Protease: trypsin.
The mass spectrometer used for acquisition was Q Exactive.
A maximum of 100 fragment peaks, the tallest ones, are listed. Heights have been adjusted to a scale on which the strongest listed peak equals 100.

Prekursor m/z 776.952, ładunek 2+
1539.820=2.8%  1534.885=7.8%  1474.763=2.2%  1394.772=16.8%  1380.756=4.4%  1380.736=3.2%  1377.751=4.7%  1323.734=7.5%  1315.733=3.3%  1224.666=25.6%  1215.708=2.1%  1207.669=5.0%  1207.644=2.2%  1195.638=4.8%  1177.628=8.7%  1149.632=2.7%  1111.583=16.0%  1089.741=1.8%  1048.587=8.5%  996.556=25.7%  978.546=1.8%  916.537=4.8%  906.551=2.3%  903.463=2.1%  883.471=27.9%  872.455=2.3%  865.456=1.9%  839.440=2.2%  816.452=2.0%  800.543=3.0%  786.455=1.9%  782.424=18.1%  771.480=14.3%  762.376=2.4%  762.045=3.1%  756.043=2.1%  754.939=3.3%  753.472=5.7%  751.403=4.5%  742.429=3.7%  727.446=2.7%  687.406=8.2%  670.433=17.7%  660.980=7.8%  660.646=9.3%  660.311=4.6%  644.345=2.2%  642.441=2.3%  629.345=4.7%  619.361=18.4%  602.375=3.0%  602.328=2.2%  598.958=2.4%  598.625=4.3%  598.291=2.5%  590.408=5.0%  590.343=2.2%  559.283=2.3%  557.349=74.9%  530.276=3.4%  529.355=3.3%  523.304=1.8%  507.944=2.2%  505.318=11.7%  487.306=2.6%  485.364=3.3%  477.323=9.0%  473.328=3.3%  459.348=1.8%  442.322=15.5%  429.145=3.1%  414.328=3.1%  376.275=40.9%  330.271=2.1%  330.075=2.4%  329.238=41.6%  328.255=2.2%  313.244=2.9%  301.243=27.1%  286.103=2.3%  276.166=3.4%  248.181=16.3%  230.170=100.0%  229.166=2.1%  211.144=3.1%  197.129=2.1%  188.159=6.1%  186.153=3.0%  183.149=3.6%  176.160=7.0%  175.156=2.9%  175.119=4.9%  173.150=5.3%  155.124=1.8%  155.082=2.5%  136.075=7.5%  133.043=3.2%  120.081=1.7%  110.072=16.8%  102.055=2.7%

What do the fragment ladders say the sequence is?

The neutral mass is 1551.889 Da for the 2+ precursor at m/z 776.952.

From the C-terminus, the y series, with water plus one proton (19.018) as its origin:
y1 376.275: +357.257 = K(+229.16)
y2 505.318: +129.043 = E
y3 619.361: +114.043 = N
y4 782.424: +163.063 = Y
y5 883.471: +101.047 = T
y6 996.556: +113.085 = L/I
y7 1111.583: +115.027 = D
y8 1224.666: +113.083 = L/I
From the last y ion up to MH+: 328.23 = V with the terminal +229.16

b series, N-terminal residue first, counted from a proton (1.007):
b1 329.238: +328.231 = V with the terminal +229.16
b2 442.322: +113.084 = L/I
b3 557.349: +115.027 = D
b4 670.433: +113.084 = L/I
b5 771.480: +101.047 = T
b7 1048.587: +277.107 = possibly N + Y (order not shown)
b8 1177.628: +129.041 = E
Beyond the last b ion, up to the whole peptide (MH+, less water): 357.26 = K(+229.16)

The peptide matched here is [+229.1629]-VLDITYNEK[+229.1629]; its mass is calculated as 1551.891 Da. The ladders do not distinguish L from I.

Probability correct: 99%
Interpreted peaks: 102.055 (immonium E), 136.075 (immonium Y), 230.170 (intact tag), 301.243 (a1), 329.238 (b1), 376.275 (y1), 414.328 (a2), 442.322 (b2), 487.306 (y2-H2O), 505.318 (y2), 529.355 (a3), 557.349 (b3), 602.328 (y3-NH3), 619.361 (y3), 642.441 (a4), 670.433 (b4), 753.472 (b5-H2O), 771.480 (b5), 782.424 (y4), 865.456 (y5-H2O), 883.471 (y5), 916.537 (b6-H2O), 978.546 (y6-H2O), 996.556 (y6), 1048.587 (b7), 1111.583 (y7), 1149.632 (a8), 1177.628 (b8), 1207.644 (y8-NH3), 1224.666 (y8)